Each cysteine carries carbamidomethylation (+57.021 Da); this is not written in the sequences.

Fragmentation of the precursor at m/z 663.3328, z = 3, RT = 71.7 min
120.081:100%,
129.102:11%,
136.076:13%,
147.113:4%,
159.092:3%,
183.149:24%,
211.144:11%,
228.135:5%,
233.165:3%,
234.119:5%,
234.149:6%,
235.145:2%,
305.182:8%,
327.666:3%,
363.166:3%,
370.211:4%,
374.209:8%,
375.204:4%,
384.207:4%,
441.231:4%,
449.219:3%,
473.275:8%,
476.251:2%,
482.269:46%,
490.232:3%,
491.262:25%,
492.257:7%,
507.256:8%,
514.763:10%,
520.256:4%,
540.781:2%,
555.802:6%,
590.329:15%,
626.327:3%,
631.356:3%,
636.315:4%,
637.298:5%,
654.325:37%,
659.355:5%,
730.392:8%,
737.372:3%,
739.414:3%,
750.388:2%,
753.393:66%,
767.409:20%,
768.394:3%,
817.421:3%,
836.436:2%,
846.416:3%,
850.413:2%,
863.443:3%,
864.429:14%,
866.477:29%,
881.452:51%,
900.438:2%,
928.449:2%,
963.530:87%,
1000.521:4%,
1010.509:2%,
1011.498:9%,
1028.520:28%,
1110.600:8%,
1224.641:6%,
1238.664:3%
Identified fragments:
imm F 120.08
imm Y 136.08
y1-H2O 129.10
y1 147.11
b8 850.41
y7 928.45
Proposed peptides:
1. VPGFGQTYPIEFLDYNK - tentative
Precursor neutral mass: 1986.977 Da

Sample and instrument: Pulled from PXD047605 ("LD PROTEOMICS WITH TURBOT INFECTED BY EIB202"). Species sampled: Scophthalmus maximus. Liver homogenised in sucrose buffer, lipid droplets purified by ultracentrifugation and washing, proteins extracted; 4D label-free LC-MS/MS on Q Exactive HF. Sample conditions: material: liver lipid droplets; time: 48 hours post-injection; treatment: PBS injection (control). Digestion protease: trypsin. Mass spectrometer: Q Exactive HF. Fragmentation method: HCD.